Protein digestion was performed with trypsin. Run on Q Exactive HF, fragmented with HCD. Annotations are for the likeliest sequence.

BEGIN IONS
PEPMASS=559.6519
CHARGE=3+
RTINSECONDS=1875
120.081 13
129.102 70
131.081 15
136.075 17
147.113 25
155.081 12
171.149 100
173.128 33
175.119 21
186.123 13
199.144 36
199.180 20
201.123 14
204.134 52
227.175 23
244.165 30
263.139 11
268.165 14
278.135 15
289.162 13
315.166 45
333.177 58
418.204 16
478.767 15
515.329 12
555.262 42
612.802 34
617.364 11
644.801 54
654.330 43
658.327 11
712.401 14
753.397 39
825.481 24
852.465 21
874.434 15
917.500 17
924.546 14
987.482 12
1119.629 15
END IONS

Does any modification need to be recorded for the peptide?
No modifications to list.

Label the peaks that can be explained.
y1 at 175.119, y2 at 289.162, y3 at 418.204, y4 at 555.262, y4^2+ at 278.135, y5 at 654.330, y6 at 753.397, y7 at 852.465, y10 at 1119.629, b8 at 712.401, b9 at 825.481, b10 at 924.546, a2 at 131.081, int(LPG) at 268.165

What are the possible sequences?
SATGKLPGIVVVHENR (secure, 99%)